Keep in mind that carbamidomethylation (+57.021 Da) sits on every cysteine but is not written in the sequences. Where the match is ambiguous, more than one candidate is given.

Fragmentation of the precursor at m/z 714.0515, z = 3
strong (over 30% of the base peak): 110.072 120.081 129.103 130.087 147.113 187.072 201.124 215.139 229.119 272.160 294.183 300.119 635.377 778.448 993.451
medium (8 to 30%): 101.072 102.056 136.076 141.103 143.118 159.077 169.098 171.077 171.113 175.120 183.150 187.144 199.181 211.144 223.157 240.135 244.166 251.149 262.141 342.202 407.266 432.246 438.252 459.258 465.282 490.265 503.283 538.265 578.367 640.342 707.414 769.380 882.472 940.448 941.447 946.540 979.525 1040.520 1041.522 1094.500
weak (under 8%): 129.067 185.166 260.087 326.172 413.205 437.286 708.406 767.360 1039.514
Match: TLLHLEAPAAGSPLEHAGLDK, probability 0.99
Modifications: none; Molecular formula: C95H154N26O30; Calculated mass: 2139.1324 Da; Bond coverage: 15 of 20; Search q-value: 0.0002; Precursor neutral mass: 2139.133 Da; Order taken from the database: T1-L2, L3-H4, A10-S12, G18-L19
Interpreted peaks: imm. E = 102.056, imm. H = 110.072, y1-H2O = 129.103, y1-NH3 = 130.087, y1 = 147.113, a2 = 187.144, b2 = 215.139, APA internal = 240.135, y2 = 262.141, y4 = 432.246, a4 = 437.286, b8++ = 438.252, b4 = 465.282, y9++ = 490.265, y5 = 503.283, b5 = 578.367, y6 = 640.342, b6 = 707.414, y7 = 769.380, b7 = 778.448, y8 = 882.472, b9 = 946.540, y9 = 979.525

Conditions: The digesting enzyme was trypsin. Instrument and fragmentation method: Q Exactive, HCD.